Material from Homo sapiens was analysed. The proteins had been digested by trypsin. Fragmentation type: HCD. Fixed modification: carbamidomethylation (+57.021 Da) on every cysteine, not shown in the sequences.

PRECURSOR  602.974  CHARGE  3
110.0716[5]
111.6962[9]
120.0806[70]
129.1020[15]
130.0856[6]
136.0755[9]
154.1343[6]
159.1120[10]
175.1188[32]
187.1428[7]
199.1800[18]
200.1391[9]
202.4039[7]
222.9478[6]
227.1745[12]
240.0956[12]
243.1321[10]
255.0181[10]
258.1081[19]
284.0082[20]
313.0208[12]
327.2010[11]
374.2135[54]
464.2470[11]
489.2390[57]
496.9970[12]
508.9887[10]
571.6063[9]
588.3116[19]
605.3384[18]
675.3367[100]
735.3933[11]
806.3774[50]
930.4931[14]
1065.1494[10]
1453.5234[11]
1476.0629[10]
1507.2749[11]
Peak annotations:
- 175.12: y1
- 374.21: y3
- 489.24: y4
- 588.31: y5
- 675.34: y6
- 806.38: y7
- 258.11: b3-H2O
- 243.13: EI internal
- 327.20: IVN internal
Potential peptides: {"SSTVGEIVNLMSVDAQR isolated at M+1": "90%"}
PTMs: none
Explained intensity: 49%
Bonds covered: 6 of 16
Organism: Homo sapiens
Neutral mass: 1805.900 Da (M+1 peak)